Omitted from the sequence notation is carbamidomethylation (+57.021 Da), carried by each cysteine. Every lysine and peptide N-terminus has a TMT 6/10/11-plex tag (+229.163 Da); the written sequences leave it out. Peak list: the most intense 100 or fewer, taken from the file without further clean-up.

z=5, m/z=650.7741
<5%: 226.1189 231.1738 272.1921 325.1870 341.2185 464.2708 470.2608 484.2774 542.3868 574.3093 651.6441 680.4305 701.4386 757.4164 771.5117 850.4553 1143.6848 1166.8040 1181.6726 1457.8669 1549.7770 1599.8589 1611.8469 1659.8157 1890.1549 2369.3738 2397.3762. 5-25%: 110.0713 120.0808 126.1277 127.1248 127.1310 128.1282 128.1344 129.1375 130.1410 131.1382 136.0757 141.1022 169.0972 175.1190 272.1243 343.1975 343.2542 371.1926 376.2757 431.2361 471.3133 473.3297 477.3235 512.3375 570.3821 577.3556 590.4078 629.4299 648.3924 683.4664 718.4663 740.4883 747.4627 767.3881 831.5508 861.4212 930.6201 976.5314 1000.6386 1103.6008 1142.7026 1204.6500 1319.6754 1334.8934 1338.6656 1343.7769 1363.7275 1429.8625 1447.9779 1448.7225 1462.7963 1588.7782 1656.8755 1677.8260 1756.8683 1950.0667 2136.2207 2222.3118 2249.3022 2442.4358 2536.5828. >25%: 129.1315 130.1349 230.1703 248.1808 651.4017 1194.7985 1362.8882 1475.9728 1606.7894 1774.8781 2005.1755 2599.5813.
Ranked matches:
  LQVLGPKPALPAGTEDTAKEDAANR (99%)
Precursor error: +0.1 ppm | Explained intensity: 47% | Organism: Homo sapiens | Observed mass: 3248.834 Da
Annotation: 126.1277 -> tag reporter, 127.1248 -> tag reporter, 127.1310 -> tag reporter, 128.1282 -> tag reporter, 128.1344 -> tag reporter, 129.1315 -> tag reporter, 129.1375 -> tag reporter, 130.1349 -> tag reporter, 130.1410 -> tag reporter, 131.1382 -> tag reporter, 175.1190 -> y1, 226.1189 -> internal-PAG, 230.1703 -> whole tag, 231.1738 -> whole tag+i, 341.2185 -> internal-QVL, 343.2542 -> b1, 431.2361 -> y4, 471.3133 -> b2, 512.3375 -> internal-GPK, 542.3868 -> a3, 570.3821 -> b3, 683.4664 -> b4, 740.4883 -> b5, 1103.6008 -> y8, 1166.8040 -> a7, 1194.7985 -> b7, 1204.6500 -> y9, 1319.6754 -> y10, 1334.8934 -> a9, 1362.8882 -> b9, 1447.9779 -> a10, 1448.7225 -> y11, 1475.9728 -> b10, 1549.7770 -> y12, 1588.7782 -> y13-H2O, 1606.7894 -> y13, 1659.8157 -> y14-H2O, 1677.8260 -> y14, 1756.8683 -> y15-H2O, 1774.8781 -> y15

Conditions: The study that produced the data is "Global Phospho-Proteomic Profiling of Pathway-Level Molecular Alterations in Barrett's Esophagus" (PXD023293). Sample from Homo sapiens. Sample conditions: material: esophageal biopsy; multiplexed: Barrett's esophagus, paired adjacent normal and non-Barrett's control biopsies. Digestion: trypsin. MS instrument: Q Exactive HF-X. Where isotope peaks gave a fragment's charge, it was converted to its singly charged m/z.